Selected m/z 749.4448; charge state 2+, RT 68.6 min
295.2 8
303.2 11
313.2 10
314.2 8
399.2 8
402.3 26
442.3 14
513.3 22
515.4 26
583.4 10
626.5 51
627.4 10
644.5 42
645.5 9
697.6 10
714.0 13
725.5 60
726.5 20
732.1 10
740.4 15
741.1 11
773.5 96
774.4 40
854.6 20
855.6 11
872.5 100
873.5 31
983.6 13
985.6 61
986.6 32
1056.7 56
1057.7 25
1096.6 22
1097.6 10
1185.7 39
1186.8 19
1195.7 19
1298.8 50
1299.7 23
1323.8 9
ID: AKLEALVEELVQR
Confidence: 0.99
Mods: none | Precursor mass error: +12.5 ppm | Precursor neutral mass: 1496.875 Da
Peak annotations:
872.5 → y7
773.5 → y6
985.6 → y8
725.5 → b7
1056.7 → y9
626.5 → b6
1298.8 → y11
644.5 → y5
774.4 → y6 M+1
1185.7 → y10
986.6 → y8 M+1
873.5 → y7 M+1
402.3 → y3
515.4 → y4
1057.7 → y9 M+1
1299.7 → y11 M+1
513.3 → b5
1096.6 → b10
854.6 → b8
726.5 → b7 M+1
1195.7 → b11
1186.8 → y10 M+1
740.4 → precursor-H2O++
442.3 → b4
983.6 → b9
714.0 → y12++
303.2 → y2
855.6 → b8 M+1
313.2 → b3
1097.6 → b10 M+1
1323.8 → b12
645.5 → y5 M+1
295.2 → b3-H2O

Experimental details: The sample: organism: Azotobacter chroococcum; strain: NCIMB 8003; material: cells. The digesting enzyme was trypsin. The peptide ions were fragmented by CID; the mass spectrometer was Orbitrap Fusion. Fragment m/z values are accurate only to about 0.5.